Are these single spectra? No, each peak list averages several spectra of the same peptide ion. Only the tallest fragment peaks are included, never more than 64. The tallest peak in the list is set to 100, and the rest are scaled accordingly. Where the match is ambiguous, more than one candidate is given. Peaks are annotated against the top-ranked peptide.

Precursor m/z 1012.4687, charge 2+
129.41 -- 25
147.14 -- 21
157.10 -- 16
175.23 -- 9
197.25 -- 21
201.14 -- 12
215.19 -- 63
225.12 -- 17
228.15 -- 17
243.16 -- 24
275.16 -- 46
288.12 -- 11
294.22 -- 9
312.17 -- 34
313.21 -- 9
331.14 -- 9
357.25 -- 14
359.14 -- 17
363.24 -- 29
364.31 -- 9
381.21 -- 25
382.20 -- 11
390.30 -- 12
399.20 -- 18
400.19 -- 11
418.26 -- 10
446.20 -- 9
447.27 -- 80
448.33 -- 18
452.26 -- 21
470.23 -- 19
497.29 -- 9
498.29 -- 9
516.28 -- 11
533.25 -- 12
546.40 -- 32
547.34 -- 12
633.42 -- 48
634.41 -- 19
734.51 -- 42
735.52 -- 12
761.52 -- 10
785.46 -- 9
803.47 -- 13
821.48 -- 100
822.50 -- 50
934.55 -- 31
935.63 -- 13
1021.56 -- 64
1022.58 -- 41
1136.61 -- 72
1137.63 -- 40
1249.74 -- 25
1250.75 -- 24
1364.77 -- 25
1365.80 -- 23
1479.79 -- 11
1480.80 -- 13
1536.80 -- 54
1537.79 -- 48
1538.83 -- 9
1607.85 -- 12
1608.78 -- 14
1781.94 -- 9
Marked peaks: {"147.14": "y(1)", "201.14": "y(2)-NH3", "215.19": "a(2)", "225.12": "b(2)-H2O", "243.16": "b(2)", "275.16": "y(3)", "312.17": "b(3)-H2O", "390.30": "y(4)", "399.20": "b(4)-H2O", "447.27": "y(5)", "448.33": "y(5) iso1", "470.23": "b(5)-H2O", "546.40": "y(6)", "547.34": "y(6) iso1", "633.42": "y(7)", "634.41": "y(7) iso1", "734.51": "y(8)", "735.52": "y(8) iso1", "803.47": "y(9)-H2O", "821.48": "y(9)", "822.50": "y(9) iso1", "934.55": "y(10)", "935.63": "y(10) iso1", "1021.56": "y(11)", "1022.58": "y(11) iso1", "1136.61": "y(12)", "1137.63": "y(12) iso1", "1249.74": "y(13)", "1250.75": "y(13) iso1", "1364.77": "y(14)", "1365.80": "y(14) iso1", "1479.79": "y(15)", "1536.80": "y(16)", "1537.79": "y(16) iso1", "1607.85": "y(17)", "1608.78": "y(17) iso1", "1781.94": "y(19)"}
Matches:
1. EISSAGDDLDSLSTSVGDGAK: secure
PTMs: none
Elemental formula: C81H134N22O38
Backbone bonds with an ion: 17 of 20
Order not fixed by the main ion series: E1-I2, G19-A20

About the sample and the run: In terms of species, the sample is from Zea mays. Ions fragmented via HCD. Fragment masses are of low resolution, good to about 0.5 m/z.